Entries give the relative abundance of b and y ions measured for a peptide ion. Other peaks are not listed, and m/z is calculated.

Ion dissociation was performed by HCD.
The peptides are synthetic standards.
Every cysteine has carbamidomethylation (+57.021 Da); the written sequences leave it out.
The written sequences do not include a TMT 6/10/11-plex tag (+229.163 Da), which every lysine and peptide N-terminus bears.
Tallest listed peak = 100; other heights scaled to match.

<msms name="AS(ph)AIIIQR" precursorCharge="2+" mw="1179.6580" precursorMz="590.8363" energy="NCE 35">
<x>175.12 713.47 301.21 765.41 529.35 652.33 416.26 468.21 303.18 878.49 642.43 1006.55 539.24</x>
<I>100 45 32 32 30 29 23 17 15 14 13 11 6</I>
<assignment>"y(1)" "y(6)" "b(1)" "b(5)" "y(4)" "b(4)" "y(3)" "b(2)" "y(2)" "b(6)" "y(5)" "b(7)" "b(3)"</assignment>
</msms>

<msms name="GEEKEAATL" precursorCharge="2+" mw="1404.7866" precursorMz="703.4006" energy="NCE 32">
<x>587.33 637.85 551.81 516.29 545.28 416.23 451.77 233.15 861.52 990.57 287.19 1119.61</x>
<I>100 86 63 55 15 14 11 8 8 5 4 3</I>
<assignment>"b(7)++" "b(8)++" "b(6)++" "b(5)++" "b(3)" "b(2)" "b(4)++" "y(2)" "y(6)" "y(7)" "b(1)" "y(8)"</assignment>
</msms>

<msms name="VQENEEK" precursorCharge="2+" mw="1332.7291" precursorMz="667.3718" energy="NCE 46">
<x>329.24 376.28 457.30 505.32 586.34 700.38 634.36 829.43 748.40 877.45 1005.51 958.47</x>
<I>100 63 59 34 33 26 23 21 19 19 15 13</I>
<assignment>"b(1)" "y(1)" "b(2)" "y(2)" "b(3)" "b(4)" "y(3)" "b(5)" "y(4)" "y(5)" "y(6)" "b(6)"</assignment>
</msms>

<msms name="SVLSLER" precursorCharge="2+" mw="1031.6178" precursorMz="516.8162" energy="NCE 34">
<x>175.12 616.39 858.51 729.47 529.35 416.27 304.16 317.20 716.43 504.28 417.25</x>
<I>100 50 45 31 28 16 15 13 10 7 2</I>
<assignment>"y(1)" "b(4)" "b(6)" "b(5)" "b(3)" "b(2)" "y(2)" "b(1)" "y(6)" "y(4)" "y(3)"</assignment>
</msms>

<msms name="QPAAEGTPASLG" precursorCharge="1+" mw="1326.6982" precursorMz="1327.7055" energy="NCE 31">
<x>884.47 726.40 358.23 783.42 597.36 526.32 444.25 1139.59 1052.56 970.48 1252.67 455.28 545.29 276.16 731.36 802.39 981.52</x>
<I>100 57 54 38 34 27 19 18 17 12 12 5 3 2 1 1 1</I>
<assignment>"b(7)" "b(5)" "b(1)" "b(6)" "b(4)" "b(3)" "y(5)" "b(10)" "b(9)" "y(11)" "b(11)" "b(2)" "y(6)" "y(3)" "y(8)" "y(9)" "b(8)"</assignment>
</msms>

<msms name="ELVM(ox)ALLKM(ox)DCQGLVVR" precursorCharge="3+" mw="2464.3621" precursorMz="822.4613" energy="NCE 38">
<x>359.21 543.36 831.45 472.30 175.12 571.37 946.48 789.44 671.42 718.40 274.19 373.26 416.23 902.52 486.34 686.94 874.49</x>
<I>100 90 83 76 68 58 22 11 10 9 8 8 7 7 5 4 4</I>
<assignment>"b(1)" "y(5)" "y(7)" "b(2)" "y(1)" "b(3)" "y(8)" "b(5)" "y(6)" "b(4)" "y(2)" "y(3)" "y(7)++" "b(6)" "y(4)" "b(8)++" "y(13)++"</assignment>
</msms>

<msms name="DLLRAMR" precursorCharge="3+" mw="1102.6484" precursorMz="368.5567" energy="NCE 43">
<x>345.20 175.12 458.28 377.20 364.24 380.24 306.16 571.37 323.69</x>
<I>100 40 23 22 8 8 7 5 4</I>
<assignment>"b(1)" "y(1)" "b(2)" "y(3)" "b(4)++" "y(6)++" "y(2)" "b(3)" "y(5)++"</assignment>
</msms>

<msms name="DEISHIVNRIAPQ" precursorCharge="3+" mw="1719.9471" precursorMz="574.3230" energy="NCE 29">
<x>406.21 739.42 797.46 244.13 462.75 674.36 910.55 698.39 703.90 147.08 811.41 524.31 647.36 474.24 512.29 569.31 587.32 315.17 345.20 584.35</x>
<I>100 99 81 74 40 39 32 24 20 15 15 11 11 10 9 9 9 7 5 4</I>
<assignment>"b(5)++" "b(11)++" "y(7)" "y(2)" "b(6)++" "b(4)" "y(8)" "y(6)" "b(10)++" "y(1)" "b(5)" "y(9)++" "b(9)++" "b(2)" "b(7)++" "b(8)++" "b(3)" "y(3)" "b(1)" "y(5)"</assignment>
</msms>

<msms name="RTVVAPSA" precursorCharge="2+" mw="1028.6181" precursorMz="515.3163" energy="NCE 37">
<x>274.14 756.49 427.28 470.79 378.75 343.23 685.46 177.09 386.27 345.18 940.58</x>
<I>100 60 50 42 41 26 20 16 12 5 2</I>
<assignment>"y(3)" "b(5)" "b(6)++" "b(7)++" "b(5)++" "b(4)++" "b(4)" "y(2)" "b(1)" "y(4)" "b(7)"</assignment>
</msms>

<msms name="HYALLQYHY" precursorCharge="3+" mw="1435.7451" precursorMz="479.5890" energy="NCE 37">
<x>367.23 601.33 319.14 530.29 714.41 265.65 301.17 482.20 723.35 827.50 184.12 357.71 610.26 836.43 955.56 182.08 907.47</x>
<I>100 52 38 36 20 16 15 11 8 7 5 5 4 3 3 2 1</I>
<assignment>"b(1)" "b(3)" "y(2)" "b(2)" "b(4)" "b(2)++" "b(3)++" "y(3)" "y(5)" "b(5)" "b(1)++" "b(4)++" "y(4)" "y(6)" "b(6)" "y(1)" "y(7)"</assignment>
</msms>

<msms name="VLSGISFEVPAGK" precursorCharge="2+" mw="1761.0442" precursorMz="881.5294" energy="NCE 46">
<x>329.24 601.39 586.38 442.32 529.35 433.30 699.46 786.49 376.28 504.33 700.46 1062.60 1063.60 933.56 829.50</x>
<I>100 63 50 43 33 27 20 20 16 12 12 7 5 4 1</I>
<assignment>"b(1)" "y(4)" "b(4)" "b(2)" "b(3)" "y(2)" "b(5)" "b(6)" "y(1)" "y(3)" "y(5)" "b(8)" "y(8)" "b(7)" "y(6)"</assignment>
</msms>